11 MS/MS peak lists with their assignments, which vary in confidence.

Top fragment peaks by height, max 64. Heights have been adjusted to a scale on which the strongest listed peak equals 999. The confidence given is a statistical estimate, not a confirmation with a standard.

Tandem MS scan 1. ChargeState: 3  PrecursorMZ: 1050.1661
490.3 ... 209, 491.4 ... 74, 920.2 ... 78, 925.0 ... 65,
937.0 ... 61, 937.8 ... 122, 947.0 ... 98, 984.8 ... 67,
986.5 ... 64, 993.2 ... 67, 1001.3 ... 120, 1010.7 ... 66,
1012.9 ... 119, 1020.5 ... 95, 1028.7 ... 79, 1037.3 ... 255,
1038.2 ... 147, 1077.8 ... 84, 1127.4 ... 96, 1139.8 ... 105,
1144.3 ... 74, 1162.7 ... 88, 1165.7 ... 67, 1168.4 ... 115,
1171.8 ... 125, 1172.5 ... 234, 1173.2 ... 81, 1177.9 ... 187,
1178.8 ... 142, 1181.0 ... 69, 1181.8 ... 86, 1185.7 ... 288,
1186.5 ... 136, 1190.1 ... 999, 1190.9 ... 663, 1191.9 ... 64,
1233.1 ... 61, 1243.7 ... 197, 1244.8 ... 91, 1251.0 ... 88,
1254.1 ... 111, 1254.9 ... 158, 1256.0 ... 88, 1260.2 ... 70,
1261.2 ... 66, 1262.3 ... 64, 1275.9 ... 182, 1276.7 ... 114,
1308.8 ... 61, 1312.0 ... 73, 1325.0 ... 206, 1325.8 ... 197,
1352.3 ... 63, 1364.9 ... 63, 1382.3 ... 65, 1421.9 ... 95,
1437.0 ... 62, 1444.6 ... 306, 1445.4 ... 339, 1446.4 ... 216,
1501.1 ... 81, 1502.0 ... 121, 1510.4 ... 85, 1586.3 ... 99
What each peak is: y17(2+) (984.8) | y18(2+) +A (1020.5) | y19(2+) +D (1077.8) | y20(2+) +V (1127.4) | y21(2+) +T (1177.9) | y22(2+) +M (1243.7) | y23(2+) +Y (1325.0) | y26(2+) +QEI (1510.4) | b25(2+) (1444.6) | b18-H2O(2+) (1010.7) | b26(3+) or y26-H2O(3+) (1001.3) | b26(2+) or y26-H2O(2+) (1501.1)
Top candidate: KQEIYMTVDAGETMLLVDYDRN(+0.98)DADIK at M+1
Probability: 0.50
Close rivals: something else, 0.50

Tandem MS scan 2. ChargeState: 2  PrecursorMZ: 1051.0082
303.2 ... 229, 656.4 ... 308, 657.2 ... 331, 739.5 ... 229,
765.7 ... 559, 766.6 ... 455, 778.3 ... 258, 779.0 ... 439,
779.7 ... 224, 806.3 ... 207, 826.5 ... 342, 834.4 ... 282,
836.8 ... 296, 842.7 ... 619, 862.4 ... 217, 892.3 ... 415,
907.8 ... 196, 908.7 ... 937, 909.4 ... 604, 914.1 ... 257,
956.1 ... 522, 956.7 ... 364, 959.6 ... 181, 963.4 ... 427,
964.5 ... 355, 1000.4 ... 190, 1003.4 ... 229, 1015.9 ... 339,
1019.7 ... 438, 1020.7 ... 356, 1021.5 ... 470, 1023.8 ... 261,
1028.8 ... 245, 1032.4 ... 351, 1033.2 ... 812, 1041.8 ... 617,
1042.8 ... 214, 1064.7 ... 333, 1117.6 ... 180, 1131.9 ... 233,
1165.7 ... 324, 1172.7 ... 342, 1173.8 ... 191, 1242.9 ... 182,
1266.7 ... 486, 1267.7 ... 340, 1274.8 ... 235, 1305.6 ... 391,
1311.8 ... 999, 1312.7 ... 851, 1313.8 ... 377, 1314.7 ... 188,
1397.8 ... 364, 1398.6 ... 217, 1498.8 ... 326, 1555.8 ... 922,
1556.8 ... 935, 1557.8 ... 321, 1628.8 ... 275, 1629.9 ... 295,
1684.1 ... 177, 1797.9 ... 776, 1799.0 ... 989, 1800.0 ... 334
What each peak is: y2 +QR (303.2) | y6 (739.5) | y7 +S (826.5) | y8 +H (963.4) | y9 +T (1064.7) | y10 +T (1165.7) | y11 +T (1266.7) | y12 +M (1397.8) | y13 +T (1498.8) | y14 +G (1555.8) | y14(2+) (778.3) | y15(2+) +K (842.7) | y16(2+) +V (892.3) | b12 (1274.8) | b17 (1797.9) | parent-H2O(2+) (1041.8) | y11 13C (1267.7) | y12 13C (1398.6) | y14 13C (1556.8) | b17 13C (1799.0)
Top candidate: FGIVKGTMTTTHSYTGDQR at M+1
Probability: 0.99
Modified residues: none; Bond coverage: 12 of 18; Residues the ladder does not order: F1-I3, Y14-D17, Q18-R19

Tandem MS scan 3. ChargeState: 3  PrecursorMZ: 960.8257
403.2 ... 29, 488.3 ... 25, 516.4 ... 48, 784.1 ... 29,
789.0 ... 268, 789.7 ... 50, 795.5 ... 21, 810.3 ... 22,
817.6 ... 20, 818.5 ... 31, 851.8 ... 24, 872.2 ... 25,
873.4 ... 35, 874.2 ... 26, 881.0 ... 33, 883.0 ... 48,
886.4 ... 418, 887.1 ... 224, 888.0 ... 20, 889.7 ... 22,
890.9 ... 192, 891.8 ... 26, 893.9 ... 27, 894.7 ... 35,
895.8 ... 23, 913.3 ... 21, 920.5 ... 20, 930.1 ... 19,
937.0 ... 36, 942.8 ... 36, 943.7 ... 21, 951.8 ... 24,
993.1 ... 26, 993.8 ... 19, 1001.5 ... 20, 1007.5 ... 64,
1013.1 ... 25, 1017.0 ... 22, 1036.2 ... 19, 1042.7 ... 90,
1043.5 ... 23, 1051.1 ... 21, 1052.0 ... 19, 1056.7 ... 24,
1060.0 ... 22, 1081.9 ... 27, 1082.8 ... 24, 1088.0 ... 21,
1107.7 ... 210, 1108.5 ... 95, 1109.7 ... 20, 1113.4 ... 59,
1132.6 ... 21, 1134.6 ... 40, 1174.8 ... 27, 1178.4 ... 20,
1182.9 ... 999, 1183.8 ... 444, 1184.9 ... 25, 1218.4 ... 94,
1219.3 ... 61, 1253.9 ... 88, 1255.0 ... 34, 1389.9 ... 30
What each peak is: y24(2+) (1182.9) | y24(3+) (789.0) | y25(2+) +A (1218.4) | y26(2+) +A (1253.9) | b5 (516.4)
Top candidate: LFIAAPPPSTEAAGGSSFLSPARPASSHR at M+1
Probability: 0.85
Close rivals: something else, 0.15
Modified residues: none; Bond coverage: 3 of 28; Residues the ladder does not order: L1-I3, P6-R29

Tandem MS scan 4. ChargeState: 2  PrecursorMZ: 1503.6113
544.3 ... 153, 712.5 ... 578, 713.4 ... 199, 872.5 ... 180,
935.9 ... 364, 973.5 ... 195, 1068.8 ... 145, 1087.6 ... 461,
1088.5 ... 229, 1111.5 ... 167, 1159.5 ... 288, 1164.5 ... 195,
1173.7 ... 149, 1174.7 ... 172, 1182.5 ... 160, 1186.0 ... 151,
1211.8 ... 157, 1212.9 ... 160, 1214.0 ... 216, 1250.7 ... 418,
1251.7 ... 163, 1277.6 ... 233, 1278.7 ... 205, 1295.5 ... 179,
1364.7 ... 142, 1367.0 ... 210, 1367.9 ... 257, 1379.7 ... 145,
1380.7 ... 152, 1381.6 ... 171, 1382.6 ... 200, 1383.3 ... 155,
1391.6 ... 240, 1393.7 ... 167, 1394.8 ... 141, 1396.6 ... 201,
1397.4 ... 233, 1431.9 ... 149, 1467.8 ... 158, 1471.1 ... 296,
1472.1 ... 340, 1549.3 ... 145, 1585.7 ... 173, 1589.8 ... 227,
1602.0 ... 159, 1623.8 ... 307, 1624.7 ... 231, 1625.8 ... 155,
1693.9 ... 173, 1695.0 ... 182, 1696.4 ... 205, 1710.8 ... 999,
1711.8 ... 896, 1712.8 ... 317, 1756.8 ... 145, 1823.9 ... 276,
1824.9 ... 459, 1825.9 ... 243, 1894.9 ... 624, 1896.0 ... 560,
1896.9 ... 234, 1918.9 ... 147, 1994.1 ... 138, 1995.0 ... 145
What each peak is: y4 (544.3) | y6 +PA (712.5) | y7 +C(+57.02) (872.5) | y8 +T (973.5) | y9 +N (1087.6) | y10 +Y (1250.7) | y11 +E (1379.7) | y13 +DE (1623.8) | y14 +S (1710.8) | y15 +L (1823.9) | y16 +A (1894.9) | y17 +V (1994.1) | b10 (1111.5) | b11 +A (1182.5) | b12 +L (1295.5) | b13 +S (1382.6) | b17 (1918.9) | b11-H2O (1164.5) | b12-H2O (1277.6) | b13-H2O (1364.7) | y6 13C (713.4) | y9 13C (1088.5) | y10 13C (1251.7) | b12-H2O 13C (1278.7) | y11 13C (1380.7) | y13 13C (1624.7) | y14 13C (1711.8) | y16 13C (1896.0) | y17 13C (1995.0)
Top candidate: TLC(+57.02)GGDTC(+57.02)M(+15.99)VALSDEEYNTC(+57.02)PAFYSK at M+1
Probability: 0.85
Close rivals: something else, 0.15
Modified residues: carbamidomethylation on C3, carbamidomethylation on C8, oxidation on M9 and carbamidomethylation on C20; Bond coverage: 12 of 25; Residues the ladder does not order: T1-M9, D14-E15, P21-A22, F23-K26

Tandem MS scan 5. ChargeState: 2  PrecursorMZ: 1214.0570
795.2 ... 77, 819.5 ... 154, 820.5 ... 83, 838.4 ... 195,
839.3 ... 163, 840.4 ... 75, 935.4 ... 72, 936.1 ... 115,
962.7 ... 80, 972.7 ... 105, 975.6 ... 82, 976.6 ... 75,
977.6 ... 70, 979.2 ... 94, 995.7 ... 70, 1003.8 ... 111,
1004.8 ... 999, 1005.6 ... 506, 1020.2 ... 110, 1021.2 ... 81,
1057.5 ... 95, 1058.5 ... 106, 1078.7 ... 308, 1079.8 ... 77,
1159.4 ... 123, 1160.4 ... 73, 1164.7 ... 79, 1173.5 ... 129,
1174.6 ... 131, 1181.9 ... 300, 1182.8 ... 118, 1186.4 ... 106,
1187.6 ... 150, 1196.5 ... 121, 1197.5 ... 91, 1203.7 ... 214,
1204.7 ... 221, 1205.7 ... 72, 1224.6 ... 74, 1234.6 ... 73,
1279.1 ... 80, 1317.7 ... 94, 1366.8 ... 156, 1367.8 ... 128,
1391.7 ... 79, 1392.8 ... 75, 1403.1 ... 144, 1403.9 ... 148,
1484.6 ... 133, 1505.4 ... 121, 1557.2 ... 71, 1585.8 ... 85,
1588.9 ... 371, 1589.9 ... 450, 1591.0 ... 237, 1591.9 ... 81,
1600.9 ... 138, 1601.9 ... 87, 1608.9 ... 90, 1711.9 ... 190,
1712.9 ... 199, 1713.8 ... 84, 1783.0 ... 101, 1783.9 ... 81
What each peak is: y13 (1317.7) | y16 +SC(+57.02)M(+15.99) (1711.9) | y17 +A (1783.0) | y20(2+) +PGA (1004.8) | y12-NH3 (1187.6) | y20-H2O(2+) (995.7) | y16 13C (1712.9) | y17 13C (1783.9)
Top candidate: VGDFPGAASC(+57.02)M(+15.99)LPMGVTSEN(+0.98)VAAK at M+1
Probability: 0.40
Close rivals: VGDFPGAASC(+57.02)M(+15.99)LPMGVTSENVAAK at M+2, 0.10; something else, 0.50
Either deamidation, or the instrument picked a heavier isotope.

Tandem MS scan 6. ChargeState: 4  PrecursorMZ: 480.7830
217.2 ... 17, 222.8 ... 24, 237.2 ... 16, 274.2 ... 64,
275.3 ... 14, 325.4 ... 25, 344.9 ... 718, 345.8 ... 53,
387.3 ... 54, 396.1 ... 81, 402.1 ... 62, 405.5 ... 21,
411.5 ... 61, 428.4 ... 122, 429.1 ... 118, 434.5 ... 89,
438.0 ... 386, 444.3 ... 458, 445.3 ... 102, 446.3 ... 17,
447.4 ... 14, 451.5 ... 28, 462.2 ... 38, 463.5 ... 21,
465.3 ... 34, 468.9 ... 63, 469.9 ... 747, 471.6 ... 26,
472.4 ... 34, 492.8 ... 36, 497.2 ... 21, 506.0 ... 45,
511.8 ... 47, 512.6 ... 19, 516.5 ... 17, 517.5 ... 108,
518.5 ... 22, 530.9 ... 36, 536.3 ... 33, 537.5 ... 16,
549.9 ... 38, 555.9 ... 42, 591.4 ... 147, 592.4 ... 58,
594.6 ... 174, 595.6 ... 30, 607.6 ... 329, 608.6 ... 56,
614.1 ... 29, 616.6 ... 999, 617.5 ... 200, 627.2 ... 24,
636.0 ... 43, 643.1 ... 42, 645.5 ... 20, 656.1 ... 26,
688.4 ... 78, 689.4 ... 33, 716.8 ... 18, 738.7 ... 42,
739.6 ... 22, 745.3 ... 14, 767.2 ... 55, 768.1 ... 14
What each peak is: y2 +VR (274.2) | y3 +L (387.3) | y4 +G (444.3) | y5 +F (591.4) | y6 +P (688.4) | y6(2+) (344.9) | y11(2+) (636.0) | b2 +VH (237.2) | b5 +VSI (536.3) | b9(2+) (517.5) | b11(2+) +PT (616.6) | y16(3+) or b11-H2O(2+) (607.6) | y4 13C (445.3) | b5 13C (537.5) | y5 13C (592.4) | y6 13C (689.4)
Top candidate: VHVSILDRLPTPFGLVR at M+1
Probability: 0.99
Modified residues: none; Bond coverage: 9 of 16; Residues the ladder does not order: V1-H2, V3-I5, D7-L9, P10-T11, V16-R17

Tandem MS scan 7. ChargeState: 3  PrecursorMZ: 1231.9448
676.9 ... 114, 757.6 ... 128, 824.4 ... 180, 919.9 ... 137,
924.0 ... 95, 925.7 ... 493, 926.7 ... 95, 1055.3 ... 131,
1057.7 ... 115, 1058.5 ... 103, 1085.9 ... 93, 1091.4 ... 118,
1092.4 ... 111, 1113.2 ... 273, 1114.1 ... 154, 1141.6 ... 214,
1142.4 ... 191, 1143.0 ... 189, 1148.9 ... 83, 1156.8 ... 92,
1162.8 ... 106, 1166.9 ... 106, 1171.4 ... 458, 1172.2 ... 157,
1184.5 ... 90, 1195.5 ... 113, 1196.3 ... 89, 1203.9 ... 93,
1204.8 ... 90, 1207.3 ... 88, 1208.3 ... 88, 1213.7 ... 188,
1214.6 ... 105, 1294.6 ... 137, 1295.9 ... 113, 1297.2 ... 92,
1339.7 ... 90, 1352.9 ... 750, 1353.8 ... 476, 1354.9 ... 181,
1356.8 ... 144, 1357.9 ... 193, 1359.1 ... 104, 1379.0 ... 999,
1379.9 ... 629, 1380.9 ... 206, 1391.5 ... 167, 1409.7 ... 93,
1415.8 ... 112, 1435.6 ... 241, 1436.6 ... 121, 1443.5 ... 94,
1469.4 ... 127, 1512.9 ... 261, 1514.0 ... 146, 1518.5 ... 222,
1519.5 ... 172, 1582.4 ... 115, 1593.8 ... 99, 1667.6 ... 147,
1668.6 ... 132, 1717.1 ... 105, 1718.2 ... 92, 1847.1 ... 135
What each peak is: y7 (757.6) | y10 +NDV (1085.9) | y13 +PGL (1352.9) | y14 +C(+57.02) (1512.9) | y22(2+) (1143.0) | y28(2+) (1435.6) | b6 (824.4) | b12 (1409.7) | b14 +AI (1593.8) | b20(2+) (1091.4) | b21(2+) +C(+57.02) (1171.4) | b28(2+) (1518.5) | b29(2+) +Q (1582.4) | b31(2+) +GL (1667.6) | b32(2+) +V (1717.1) | b24-H2O(2+) (1295.9) | y13 13C (1353.8) | y14 13C (1514.0)
Top candidate: REIYFDPSQTTAAIVTC(+57.02)GGLC(+57.02)PGLNDVVQGLVNK at M+1
Probability: 0.85
Close rivals: something else, 0.15
Modified residues: carbamidomethylation on C17 and carbamidomethylation on C21; Bond coverage: 11 of 33; Residues the ladder does not order: R1-D6, P7-A12, A13-I14, V15-L20, P22-L24, N25-V27, G30-L31, N33-K34

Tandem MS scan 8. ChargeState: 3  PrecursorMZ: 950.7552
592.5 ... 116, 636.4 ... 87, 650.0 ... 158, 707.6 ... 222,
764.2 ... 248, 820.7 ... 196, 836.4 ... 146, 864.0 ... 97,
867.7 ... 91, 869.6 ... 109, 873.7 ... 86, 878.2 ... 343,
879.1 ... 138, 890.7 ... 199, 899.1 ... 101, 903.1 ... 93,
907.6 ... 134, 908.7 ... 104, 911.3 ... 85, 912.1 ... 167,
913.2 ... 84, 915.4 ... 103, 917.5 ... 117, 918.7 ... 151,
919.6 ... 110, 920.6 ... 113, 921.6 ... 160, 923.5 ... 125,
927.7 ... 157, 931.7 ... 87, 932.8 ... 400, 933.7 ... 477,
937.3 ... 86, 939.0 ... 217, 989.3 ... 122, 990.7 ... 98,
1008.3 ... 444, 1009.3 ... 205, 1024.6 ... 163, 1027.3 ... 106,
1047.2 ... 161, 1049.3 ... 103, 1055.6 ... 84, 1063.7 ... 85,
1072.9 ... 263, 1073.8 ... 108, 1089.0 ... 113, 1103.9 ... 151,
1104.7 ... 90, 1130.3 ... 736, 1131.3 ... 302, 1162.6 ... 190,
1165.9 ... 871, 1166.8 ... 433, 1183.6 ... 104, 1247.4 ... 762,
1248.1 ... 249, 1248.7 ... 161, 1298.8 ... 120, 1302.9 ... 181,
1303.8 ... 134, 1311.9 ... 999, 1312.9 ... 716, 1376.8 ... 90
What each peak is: y8 (1055.6) | y10 +GA (1183.6) | y11(2+) +N(+0.98) (650.0) | y12(2+) +D (707.6) | y13(2+) +L (764.2) | y14(2+) +L (820.7) | y15(2+) +D (878.2) | y17(2+) +IF (1008.3) | y18(2+) +E (1072.9) | y19(2+) +D (1130.3) | y20(2+) +A (1165.9) | y21(2+) +Y (1247.4) | y22(2+) +E (1311.9) | b7 (836.4) | y10(2+) or b5 (592.5)
Top candidate: VEEYADEIFDLLDN(+0.98)GAHMYFC(+57.02)GLK
Probability: 0.95
Modified residues: deamidation on N14 and carbamidomethylation on C21; Bond coverage: 13 of 23; Residues the ladder does not order: V1-E2, I8-F9, G15-A16, H17-K24

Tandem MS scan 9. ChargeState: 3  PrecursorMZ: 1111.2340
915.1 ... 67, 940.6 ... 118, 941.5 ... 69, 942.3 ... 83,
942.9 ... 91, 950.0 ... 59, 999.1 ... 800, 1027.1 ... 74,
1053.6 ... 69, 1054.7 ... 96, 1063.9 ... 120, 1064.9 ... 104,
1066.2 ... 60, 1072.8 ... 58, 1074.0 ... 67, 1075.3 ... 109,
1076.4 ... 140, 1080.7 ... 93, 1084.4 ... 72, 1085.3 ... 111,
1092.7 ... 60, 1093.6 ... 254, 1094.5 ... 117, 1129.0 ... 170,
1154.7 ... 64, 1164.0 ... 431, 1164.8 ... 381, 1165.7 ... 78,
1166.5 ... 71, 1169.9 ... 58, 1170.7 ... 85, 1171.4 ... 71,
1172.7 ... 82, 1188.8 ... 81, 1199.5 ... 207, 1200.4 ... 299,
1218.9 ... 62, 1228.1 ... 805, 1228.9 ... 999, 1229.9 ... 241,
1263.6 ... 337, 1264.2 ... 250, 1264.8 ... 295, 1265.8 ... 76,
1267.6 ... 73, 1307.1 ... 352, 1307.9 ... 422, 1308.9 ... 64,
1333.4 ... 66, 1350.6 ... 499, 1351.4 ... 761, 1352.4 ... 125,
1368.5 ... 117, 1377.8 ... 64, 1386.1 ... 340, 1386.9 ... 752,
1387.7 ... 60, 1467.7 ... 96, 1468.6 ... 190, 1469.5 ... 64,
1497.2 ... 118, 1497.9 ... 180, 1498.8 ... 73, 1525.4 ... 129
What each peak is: y23(2+) (1063.9) | y24(2+) +E (1129.0) | y25(2+) +A (1164.0) | y27(2+) +GA (1228.1) | y28(2+) +A (1263.6) | y29(2+) +S (1307.1) | y30(2+) +S (1350.6) | y31(2+) +A (1386.1) | y32(2+) +Y (1467.7) | y34(3+) +IN (1054.7) | b12 (1076.4)
Top candidate: VAINYASSAGAAEEVAAAVVAAGGEAMVVGAN(+0.98)VGKR
Probability: 0.60
Close rivals: something else, 0.40

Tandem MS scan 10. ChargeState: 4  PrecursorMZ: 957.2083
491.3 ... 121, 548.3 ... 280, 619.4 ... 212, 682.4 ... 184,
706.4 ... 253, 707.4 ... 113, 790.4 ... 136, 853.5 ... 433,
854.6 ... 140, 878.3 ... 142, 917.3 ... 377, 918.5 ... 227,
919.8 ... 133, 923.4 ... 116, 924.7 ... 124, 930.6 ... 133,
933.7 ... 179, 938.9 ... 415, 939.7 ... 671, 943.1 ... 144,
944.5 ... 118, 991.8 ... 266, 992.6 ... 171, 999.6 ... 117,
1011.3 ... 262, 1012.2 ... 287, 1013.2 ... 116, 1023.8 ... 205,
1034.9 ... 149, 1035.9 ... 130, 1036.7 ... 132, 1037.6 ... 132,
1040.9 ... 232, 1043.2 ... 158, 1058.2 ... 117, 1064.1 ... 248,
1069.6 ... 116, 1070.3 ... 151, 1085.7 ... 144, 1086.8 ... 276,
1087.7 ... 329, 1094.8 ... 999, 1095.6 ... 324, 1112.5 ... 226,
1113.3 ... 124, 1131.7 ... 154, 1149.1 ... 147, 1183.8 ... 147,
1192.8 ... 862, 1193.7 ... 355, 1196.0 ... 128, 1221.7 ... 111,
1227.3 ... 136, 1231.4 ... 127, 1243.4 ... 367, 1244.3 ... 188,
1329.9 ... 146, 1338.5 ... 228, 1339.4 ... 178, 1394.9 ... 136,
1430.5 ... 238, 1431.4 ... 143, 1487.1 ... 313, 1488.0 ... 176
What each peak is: y5 (491.3) | y6 +G (548.3) | y7 +A (619.4) | y8 +S (706.4) | y9 +F (853.5) | y11 +AL (1037.6) | y21(2+) (1086.8) | b9 (1069.6) | b16(2+) (943.1) | b23(2+) (1338.5) | b26(2+) +IAL (1487.1) | b23-H2O(2+) (1329.9) | y8 13C (707.4) | y9 13C (854.6)
Top candidate: KQ(+0.98)EFEGVSYTIEELTENSFNDVDIALFSAGGSISK
Probability: 0.35
Close rivals: KQEFEGVSYTIEELTENSFNDVDIALFSAGGSISK at M+1, 0.20; KQEFEGVSYTIEELTENSFN(+0.98)DVDIALFSAGGSISK, 0.15; KQEFEGVSYTIEELTEN(+0.98)SFNDVDIALFSAGGSISK, 0.05; something else, 0.25

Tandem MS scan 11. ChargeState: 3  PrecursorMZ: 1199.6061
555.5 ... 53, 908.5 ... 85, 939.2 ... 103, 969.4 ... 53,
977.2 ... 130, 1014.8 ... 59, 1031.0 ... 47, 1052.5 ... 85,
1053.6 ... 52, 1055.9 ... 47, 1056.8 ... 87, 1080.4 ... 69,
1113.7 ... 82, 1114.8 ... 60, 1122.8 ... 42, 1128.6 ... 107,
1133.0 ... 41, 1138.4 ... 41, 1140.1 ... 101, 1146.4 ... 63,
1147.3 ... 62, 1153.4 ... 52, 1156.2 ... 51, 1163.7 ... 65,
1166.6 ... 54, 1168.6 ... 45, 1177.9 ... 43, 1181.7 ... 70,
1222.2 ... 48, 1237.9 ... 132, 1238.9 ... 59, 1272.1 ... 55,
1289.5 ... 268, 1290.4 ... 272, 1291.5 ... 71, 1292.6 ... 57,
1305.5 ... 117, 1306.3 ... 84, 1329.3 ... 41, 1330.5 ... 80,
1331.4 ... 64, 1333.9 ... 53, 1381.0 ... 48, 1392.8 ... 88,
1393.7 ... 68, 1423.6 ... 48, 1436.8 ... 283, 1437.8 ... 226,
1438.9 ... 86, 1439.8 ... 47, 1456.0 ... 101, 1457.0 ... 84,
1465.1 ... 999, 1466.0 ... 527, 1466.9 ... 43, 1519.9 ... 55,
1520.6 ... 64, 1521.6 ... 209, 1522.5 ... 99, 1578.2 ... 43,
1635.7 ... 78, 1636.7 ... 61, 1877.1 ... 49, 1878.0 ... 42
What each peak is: y10 (1181.7) | y12 +PN (1392.8) | y17 (1877.1) | y17(2+) (939.2) | y23(2+) (1237.9) | y25(2+) +GK (1330.5) | y26(2+) +T (1381.0) | y28(2+) +PA (1465.1) | y28(3+) (977.2) | y29(2+) +I (1521.6) | y30(3+) +I (1052.5) | y32(3+) +LD (1128.6) | b5 (555.5) | b13 (1333.9) | b25(2+) (1272.1) | y10-H2O (1163.7) | a15 (1519.9) | y28-H2O(2+) or y28-NH3(2+) (1456.0) | y12 13C (1393.7) | y17 13C (1878.0)
Top candidate: NVLDIIPATGKPNTIGDGWGALPNKWEYAGSQGR at M+1
Probability: 0.60
Close rivals: NVLDIIPATGKPNTIGDGWGALPN(+0.98)KWEYAGSQGR, 0.20; NVLDIIPATGKPN(+0.98)TIGDGWGALPNKWEYAGSQGR, 0.10
Either deamidation, or the instrument picked a heavier isotope.

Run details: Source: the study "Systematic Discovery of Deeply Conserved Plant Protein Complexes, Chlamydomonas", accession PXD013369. This one is from Chlamydomonas reinhardtii. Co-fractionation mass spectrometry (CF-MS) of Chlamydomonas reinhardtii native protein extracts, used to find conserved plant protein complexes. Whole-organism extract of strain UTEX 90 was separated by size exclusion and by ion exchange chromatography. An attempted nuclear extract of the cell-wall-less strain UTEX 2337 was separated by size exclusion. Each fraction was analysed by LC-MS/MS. The digesting enzyme was trypsin. Low-resolution MS/MS; allow 0.5 m/z on fragment masses.